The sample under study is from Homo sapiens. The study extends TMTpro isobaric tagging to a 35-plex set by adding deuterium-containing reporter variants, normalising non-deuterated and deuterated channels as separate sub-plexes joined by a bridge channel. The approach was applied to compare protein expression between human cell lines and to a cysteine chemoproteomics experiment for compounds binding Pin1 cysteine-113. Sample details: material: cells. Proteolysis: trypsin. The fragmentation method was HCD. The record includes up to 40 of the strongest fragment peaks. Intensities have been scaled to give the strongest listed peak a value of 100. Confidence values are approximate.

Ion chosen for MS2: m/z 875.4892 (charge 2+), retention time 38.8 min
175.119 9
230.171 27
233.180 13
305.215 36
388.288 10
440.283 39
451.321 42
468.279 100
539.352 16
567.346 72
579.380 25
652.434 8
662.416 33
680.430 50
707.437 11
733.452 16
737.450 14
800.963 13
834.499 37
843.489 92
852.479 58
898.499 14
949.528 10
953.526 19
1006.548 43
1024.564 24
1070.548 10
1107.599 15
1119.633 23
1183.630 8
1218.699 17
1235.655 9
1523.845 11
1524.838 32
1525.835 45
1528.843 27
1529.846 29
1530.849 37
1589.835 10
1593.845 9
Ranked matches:
  [TMTpro]-YVLGDTAM[Oxidation]QK[TMTpro] (confidence 99%)
Formula: C65[13C]14H130N14[15N]4O23S; Theoretical neutral mass: 1748.9628 Da; Precursor mass error: +0.6 ppm; Intensity explained: 75%; Backbone bonds with an ion: 9 of 9; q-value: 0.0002; Protein: Ubiquitin-like modifier-activating enzyme 6 (UBA6, A0AVT1); Measured neutral mass: 1748.964 Da
Peaks accounted for:
175.119 9 unassigned
230.171 27 unassigned
233.180 13 unassigned
305.215 36 tag ion
388.288 10 unassigned
440.283 39 a1
451.321 42 y1
468.279 100 b1
539.352 16 a2
567.346 72 b2
579.380 25 y2
652.434 8 a3
662.416 33 b3-H2O
680.430 50 b3
707.437 11 unassigned
733.452 16 y4-CH4SO
737.450 14 b4
800.963 13 unassigned
834.499 37 y5-CH4SO
843.489 92 precursor-CH4SO^2
852.479 58 b5
898.499 14 y5
949.528 10 y6-CH4SO
953.526 19 b6
1006.548 43 b7-H2O
1024.564 24 b7
1070.548 10 y7
1107.599 15 b8-CH4SO
1119.633 23 y8-CH4SO
1183.630 8 y8
1218.699 17 y9-CH4SO
1235.655 9 b9-CH4SO
1523.845 11 unassigned
1524.838 32 unassigned
1525.835 45 unassigned
1528.843 27 unassigned
1529.846 29 unassigned
1530.849 37 unassigned
1589.835 10 unassigned
1593.845 9 unassigned